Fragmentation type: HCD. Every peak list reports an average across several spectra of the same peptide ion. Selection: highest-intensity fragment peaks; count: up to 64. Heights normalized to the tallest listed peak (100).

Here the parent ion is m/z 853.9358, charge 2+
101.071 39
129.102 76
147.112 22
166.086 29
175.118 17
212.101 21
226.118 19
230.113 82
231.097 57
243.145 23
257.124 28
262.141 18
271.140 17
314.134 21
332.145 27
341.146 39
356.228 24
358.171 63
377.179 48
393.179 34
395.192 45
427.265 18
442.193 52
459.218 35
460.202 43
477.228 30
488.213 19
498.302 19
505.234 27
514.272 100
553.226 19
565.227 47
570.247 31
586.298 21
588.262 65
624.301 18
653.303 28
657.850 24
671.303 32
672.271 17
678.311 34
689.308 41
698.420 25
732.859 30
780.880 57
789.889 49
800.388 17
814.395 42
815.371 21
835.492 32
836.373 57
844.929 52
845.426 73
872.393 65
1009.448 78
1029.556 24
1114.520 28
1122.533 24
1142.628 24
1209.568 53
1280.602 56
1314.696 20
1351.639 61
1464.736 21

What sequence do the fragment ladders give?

Precursor record: m/z 853.9358 | charge 2+ | neutral mass 1705.857 Da.

The y series goes from the C-terminus, and its starting value is water plus a proton (19.018):
y1 147.112: +128.094 = K
y2 262.141: +115.029 = D
y3 393.179: +131.038 = M
y5 565.227: +172.048 = a gap that fits D + G (order open)
y6 678.311: +113.084 = L/I
y7 815.371: +137.060 = H
y8 872.393: +57.022 = G
y9 1009.448: +137.055 = H
y10 1122.533: +113.085 = L/I
y11 1209.568: +87.035 = S
y12 1280.602: +71.034 = A
y13 1351.639: +71.037 = A
y14 1464.736: +113.097 = L/I
MH+ - last y ion: 242.13 = a gap that fits E + L/I, or K + N (order open)

For the b series, read from the N-terminus and start from a proton (1.007):
b2 243.145: +242.138 = a gap that fits E + L/I, or K + N (order open)
b3 356.228: +113.083 = L/I
b4 427.265: +71.037 = A
b5 498.302: +71.037 = A
b7 698.420: +200.118 = a gap that fits L/I + S, or T + V (order open)
b ion 1029.556: +331.136 = a gap, not read here
b ion 1142.628: +113.072 = L/I
b ion 1314.696: +172.068 = a gap that fits A + T, or D + G (order open)
From the final b ion to the whole peptide (MH+ minus water): 374.16 = a gap, not read here

What the steps support is {242.138}LAASLHGHL{172.068}MDK; they leave the rest open. L is written for L/I.

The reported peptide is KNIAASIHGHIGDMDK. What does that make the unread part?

KN weighs 242.138, for the gap of 242.138.
GD weighs 172.048, for the gap of 172.068.
Calculated mass 1705.857 Da; observed 1705.857 Da.

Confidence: secure
Identified fragments: 129.102 [y1-H2O], 147.112 [y1], 212.101 [int AAS-H2O], 226.118 [b2-NH3], 230.113 [int AAS], 243.145 [b2], 262.141 [y2], 332.145 [int HGH], 356.228 [b3], 393.179 [y3], 427.265 [b4], 498.302 [b5], 505.234 [y9^2], 565.227 [y5], 657.850 [b13^2], 678.311 [y6], 698.420 [b7], 732.859 [y14^2], 780.880 [b15^2], 789.889 [y15^2], 815.371 [y7], 844.929 [precursor-H2O^2], 845.426 [precursor-NH3^2], 872.393 [y8], 1009.448 [y9], 1029.556 [b10], 1122.533 [y10], 1142.628 [b11], 1209.568 [y11], 1280.602 [y12], 1314.696 [b13], 1351.639 [y13], 1464.736 [y14]